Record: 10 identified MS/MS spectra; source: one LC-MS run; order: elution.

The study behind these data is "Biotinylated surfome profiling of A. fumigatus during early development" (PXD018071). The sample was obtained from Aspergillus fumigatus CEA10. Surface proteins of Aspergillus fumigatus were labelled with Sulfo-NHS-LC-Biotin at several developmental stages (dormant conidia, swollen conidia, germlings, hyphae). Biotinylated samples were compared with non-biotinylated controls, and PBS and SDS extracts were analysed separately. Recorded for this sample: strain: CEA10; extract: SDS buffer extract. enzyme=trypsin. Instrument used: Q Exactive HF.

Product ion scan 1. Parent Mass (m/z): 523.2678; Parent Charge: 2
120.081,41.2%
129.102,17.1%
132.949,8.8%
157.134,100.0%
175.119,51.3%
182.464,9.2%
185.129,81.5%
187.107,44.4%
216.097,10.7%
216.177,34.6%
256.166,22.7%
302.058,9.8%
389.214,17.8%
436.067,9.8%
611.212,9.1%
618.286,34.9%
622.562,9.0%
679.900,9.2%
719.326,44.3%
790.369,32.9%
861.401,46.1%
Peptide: ALAATGGDVDR (confidence 99%)
Annotated peaks:
a2	157.134
y1	175.119
b2	185.129
internal TGG	216.097
b3	256.166
y3	389.214
y6	618.286
y7	719.326
y8	790.369
y9	861.401

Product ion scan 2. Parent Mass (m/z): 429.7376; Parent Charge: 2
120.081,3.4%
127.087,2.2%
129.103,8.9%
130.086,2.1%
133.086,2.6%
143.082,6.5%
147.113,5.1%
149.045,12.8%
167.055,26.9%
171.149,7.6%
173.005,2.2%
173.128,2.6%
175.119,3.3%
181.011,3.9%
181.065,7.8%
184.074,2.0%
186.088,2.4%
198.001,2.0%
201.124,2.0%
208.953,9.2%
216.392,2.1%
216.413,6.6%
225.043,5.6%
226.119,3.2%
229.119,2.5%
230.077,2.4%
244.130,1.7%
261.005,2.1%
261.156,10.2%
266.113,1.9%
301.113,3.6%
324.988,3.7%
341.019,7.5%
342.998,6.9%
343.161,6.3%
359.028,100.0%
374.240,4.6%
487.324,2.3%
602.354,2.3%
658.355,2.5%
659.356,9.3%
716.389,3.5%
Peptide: AANDLLNK (confidence 90%)
Annotated peaks:
y1-H2O	129.103
y1-NH3	130.086
b2	143.082
y1	147.113
y2-NH3	244.130
y2	261.156
y3	374.240
y4	487.324
y5	602.354
y6	716.389

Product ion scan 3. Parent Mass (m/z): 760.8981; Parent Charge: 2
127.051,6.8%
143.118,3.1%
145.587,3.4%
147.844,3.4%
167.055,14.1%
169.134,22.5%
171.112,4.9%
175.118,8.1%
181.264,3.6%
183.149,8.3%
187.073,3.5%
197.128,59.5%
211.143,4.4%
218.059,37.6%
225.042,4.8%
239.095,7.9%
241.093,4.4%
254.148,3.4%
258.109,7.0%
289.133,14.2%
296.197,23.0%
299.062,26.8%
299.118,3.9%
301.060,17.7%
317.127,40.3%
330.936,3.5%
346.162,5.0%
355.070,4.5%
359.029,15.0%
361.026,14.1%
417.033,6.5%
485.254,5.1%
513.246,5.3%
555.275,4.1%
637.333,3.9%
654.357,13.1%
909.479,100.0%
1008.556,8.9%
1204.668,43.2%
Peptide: C[Carbamidomethyl]GVPVVPGTPGPVER (confidence 90%)
Annotated peaks:
internal VP-CO	169.134
y1	175.118
internal VP	197.128
b2	218.059
internal GVP	254.148
a3	289.133
internal VPV	296.197
b3-H2O	299.118
b3	317.127
a5	485.254
b5	513.246
y6-NH3	637.333
y6	654.357
y9	909.479
y10	1008.556
y12	1204.668

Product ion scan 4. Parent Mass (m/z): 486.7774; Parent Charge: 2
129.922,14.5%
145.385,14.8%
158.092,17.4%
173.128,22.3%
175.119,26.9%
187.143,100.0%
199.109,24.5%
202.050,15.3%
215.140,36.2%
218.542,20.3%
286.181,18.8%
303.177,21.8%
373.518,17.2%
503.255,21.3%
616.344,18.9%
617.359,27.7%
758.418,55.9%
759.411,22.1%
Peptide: TLAALAEQR (confidence 99%)
Annotated peaks:
y1-NH3	158.092
y1	175.119
a2	187.143
b2	215.140
b3	286.181
y2	303.177
y4	503.255
y5	616.344
y7	758.418

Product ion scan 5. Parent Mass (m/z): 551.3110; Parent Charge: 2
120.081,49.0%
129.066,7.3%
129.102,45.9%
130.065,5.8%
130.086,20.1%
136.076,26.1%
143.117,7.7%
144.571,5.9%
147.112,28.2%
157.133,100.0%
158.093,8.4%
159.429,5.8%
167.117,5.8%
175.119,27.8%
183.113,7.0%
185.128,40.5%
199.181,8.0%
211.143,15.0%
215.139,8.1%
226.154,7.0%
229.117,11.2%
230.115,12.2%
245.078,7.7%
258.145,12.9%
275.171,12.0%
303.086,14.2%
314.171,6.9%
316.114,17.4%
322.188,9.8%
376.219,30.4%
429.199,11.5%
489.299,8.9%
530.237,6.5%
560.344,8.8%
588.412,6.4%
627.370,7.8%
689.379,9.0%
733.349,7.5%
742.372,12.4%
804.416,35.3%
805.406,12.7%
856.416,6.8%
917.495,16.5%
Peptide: ALIDEALTQK (confidence 99%)
Annotated peaks:
y1-H2O	129.102
y1-NH3	130.086
y1	147.112
a2	157.133
b2-H2O	167.117
b2	185.128
internal LT	215.139
internal ID	229.117
internal TQ	230.115
internal DE	245.078
y2-NH3	258.145
y2	275.171
internal EAL	314.171
internal DEA	316.114
y3	376.219
internal IDEA	429.199
y4	489.299
y5	560.344
y6	689.379
y7	804.416
y8	917.495

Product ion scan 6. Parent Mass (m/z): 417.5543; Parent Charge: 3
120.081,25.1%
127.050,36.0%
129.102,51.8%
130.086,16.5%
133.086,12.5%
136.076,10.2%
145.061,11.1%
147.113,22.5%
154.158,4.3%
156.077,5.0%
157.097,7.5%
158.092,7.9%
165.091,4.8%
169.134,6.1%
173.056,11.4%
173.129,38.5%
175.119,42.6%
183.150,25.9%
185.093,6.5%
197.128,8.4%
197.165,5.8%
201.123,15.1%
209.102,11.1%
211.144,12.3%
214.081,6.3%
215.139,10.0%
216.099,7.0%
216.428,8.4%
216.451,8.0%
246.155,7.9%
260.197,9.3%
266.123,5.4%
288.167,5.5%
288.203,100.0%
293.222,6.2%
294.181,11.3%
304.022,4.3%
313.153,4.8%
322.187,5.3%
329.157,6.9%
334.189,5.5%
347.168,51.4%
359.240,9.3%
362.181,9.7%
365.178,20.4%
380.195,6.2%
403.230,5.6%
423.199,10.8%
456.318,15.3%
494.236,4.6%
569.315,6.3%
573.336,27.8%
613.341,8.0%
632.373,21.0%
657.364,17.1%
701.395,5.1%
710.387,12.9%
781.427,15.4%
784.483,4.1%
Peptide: GDSPIAHGIDIR (confidence 99%)
Annotated peaks:
a2	145.061
y1-NH3	158.092
b2	173.056
y1	175.119
internal AHG	266.123
y2	288.203
internal IAH	322.187
y3	403.230
internal HGID	423.199
y5	573.336
y7	781.427

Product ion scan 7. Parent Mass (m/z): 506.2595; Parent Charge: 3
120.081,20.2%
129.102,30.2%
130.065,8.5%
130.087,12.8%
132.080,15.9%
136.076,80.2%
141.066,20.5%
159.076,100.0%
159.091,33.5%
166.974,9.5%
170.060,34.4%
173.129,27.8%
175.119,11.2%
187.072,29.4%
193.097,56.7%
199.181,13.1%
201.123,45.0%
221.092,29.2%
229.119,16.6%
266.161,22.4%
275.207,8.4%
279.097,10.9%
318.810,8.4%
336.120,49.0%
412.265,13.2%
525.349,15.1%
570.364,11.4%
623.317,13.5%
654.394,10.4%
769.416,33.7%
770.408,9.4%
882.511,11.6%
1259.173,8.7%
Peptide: DAGYDLIDELHKK (confidence 99%)
Annotated peaks:
y1-H2O	129.102
y1-NH3	130.087
imm(Y)	136.076
a2	159.076
b2	187.072
y2	275.207
internal GYD	336.120
y3	412.265
y4	525.349
y5	654.394
y6	769.416
y7	882.511

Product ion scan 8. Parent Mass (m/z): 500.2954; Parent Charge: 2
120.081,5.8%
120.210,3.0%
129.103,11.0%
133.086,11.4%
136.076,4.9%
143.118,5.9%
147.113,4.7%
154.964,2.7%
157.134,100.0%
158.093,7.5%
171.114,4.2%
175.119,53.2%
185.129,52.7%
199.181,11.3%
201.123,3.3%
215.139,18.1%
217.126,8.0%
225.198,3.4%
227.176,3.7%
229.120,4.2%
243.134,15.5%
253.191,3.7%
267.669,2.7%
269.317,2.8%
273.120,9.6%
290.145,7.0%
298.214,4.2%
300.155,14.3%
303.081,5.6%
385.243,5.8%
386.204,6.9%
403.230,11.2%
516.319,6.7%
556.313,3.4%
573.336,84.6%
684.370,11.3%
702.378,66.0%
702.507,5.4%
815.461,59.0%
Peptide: ALLEGLLDR (confidence 99%)
Annotated peaks:
internal GL-CO	143.118
a2	157.134
y1-NH3	158.093
internal GL	171.114
y1	175.119
b2	185.129
internal LL-CO	199.181
internal LD-CO	201.123
internal LE-CO	215.139
internal LL	227.176
internal LD	229.120
internal LE	243.134
y2-NH3	273.120
y2	290.145
b3	298.214
internal LEG	300.155
y3-NH3	386.204
y3	403.230
y4	516.319
y5-NH3	556.313
y5	573.336
y6-H2O	684.370
y6	702.378
y7	815.461

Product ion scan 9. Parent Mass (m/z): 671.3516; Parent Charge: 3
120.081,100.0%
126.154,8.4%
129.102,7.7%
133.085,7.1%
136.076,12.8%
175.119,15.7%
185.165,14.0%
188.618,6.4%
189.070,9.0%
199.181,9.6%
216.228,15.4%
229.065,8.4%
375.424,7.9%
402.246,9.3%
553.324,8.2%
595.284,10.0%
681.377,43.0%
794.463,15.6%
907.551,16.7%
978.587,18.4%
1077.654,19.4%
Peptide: MGFNDQEIVALIGAHALGR (confidence 90%)
Annotated peaks:
imm(F)	120.081
y1	175.119
b2	189.070
y5	553.324
y7	681.377
y8	794.463
y9	907.551
y10	978.587
y11	1077.654

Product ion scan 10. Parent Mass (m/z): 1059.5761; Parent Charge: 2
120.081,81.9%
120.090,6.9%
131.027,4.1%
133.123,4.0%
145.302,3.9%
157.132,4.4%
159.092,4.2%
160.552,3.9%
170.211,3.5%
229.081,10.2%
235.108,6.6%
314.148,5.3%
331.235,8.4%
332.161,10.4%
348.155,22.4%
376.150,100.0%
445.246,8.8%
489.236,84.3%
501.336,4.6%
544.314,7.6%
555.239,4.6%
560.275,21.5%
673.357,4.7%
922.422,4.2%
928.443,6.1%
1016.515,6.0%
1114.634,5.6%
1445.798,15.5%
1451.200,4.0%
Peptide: [Acetyl]-ADFLALPSFLVENSAAVALK (confidence 90%)
Annotated peaks:
imm(F)	120.081
b2	229.081
internal SF	235.108
internal PSF-H2O	314.148
y3	331.235
internal PSF	332.161
a3	348.155
b3	376.150
internal LPSF	445.246
b4	489.236
y5	501.336
internal PSFLV	544.314
b5	560.275
b6	673.357
y11	1114.634
y14	1445.798